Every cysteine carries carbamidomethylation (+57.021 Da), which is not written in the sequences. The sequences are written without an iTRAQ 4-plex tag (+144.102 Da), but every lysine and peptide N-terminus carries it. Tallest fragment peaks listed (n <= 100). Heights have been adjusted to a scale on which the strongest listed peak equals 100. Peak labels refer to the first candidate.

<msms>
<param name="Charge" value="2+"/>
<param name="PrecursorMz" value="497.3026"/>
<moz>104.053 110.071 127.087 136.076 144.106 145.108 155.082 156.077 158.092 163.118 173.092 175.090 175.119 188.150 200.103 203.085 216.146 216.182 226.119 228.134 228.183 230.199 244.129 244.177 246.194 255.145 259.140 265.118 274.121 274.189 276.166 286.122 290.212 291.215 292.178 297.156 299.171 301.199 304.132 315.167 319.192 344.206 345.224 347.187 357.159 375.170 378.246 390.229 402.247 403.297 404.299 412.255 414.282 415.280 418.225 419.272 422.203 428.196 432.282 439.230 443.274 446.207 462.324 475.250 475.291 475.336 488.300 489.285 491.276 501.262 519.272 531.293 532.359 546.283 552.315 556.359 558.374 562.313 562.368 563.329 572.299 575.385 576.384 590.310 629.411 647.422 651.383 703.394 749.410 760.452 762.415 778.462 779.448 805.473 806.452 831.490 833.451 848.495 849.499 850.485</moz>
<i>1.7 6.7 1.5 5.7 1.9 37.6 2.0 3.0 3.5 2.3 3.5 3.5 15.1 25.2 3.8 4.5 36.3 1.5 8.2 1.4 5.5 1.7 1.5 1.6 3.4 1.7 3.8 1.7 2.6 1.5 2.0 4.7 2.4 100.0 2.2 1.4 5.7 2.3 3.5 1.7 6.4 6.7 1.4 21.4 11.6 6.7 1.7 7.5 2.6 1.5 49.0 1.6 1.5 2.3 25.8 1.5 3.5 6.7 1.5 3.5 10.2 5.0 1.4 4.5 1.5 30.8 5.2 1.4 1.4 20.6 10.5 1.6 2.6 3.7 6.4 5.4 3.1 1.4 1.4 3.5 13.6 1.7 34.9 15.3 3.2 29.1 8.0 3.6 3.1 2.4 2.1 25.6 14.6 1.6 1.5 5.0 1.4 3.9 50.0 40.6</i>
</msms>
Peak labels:
- y1, 291.215
- y2, 404.299
- tag ion, 145.108
- b1, 216.146
- y4, 576.384
- y3, 475.336
- y5, 647.422
- b3, 418.225
- y6, 778.462
- a1, 188.150
- b2, 347.187
- b4-H2O, 501.262
- b5, 590.310
- b5-H2O, 572.299
- b4, 519.272
- ATA-H2O internal, 226.119
- a3, 390.229
- MATA internal, 375.170
- a2, 319.192
- parent-H2O 2+, 488.300
- MAT-H2O internal, 286.122
- MA internal, 203.085
- b6, 703.394
- MAT internal, 304.132
- MA-CO internal, 175.090
- AT internal, 173.092
- y5-H2O, 629.411
- y4-H2O, 558.374
- y6-H2O, 760.452
- AT-H2O internal, 155.082
- imm M, 104.053
- y1-NH3, 274.189
- ATA internal, 244.129
- a5, 562.313
- a4, 491.276
Best candidate: AMATAIK (99%)
Modifications: only the fixed ones | Theoretical neutral mass: 992.5932 Da | Explained intensity: 64% | Backbone bonds with an ion: 6 of 6 | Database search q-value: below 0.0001 | Source protein: Prominin-1 (Prom1, O54990) | Position in protein: 259-265 | Organism: Mus musculus | Order not fixed by the main ion series: none

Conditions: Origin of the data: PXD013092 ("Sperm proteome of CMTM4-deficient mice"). Taxonomy: Mus musculus. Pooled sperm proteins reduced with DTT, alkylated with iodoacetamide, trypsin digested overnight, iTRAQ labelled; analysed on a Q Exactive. The sample: material: sperm; itraq mix: Cmtm4 knockout and wild type. Enzyme used for proteolysis: trypsin. MS/MS acquired on Q Exactive.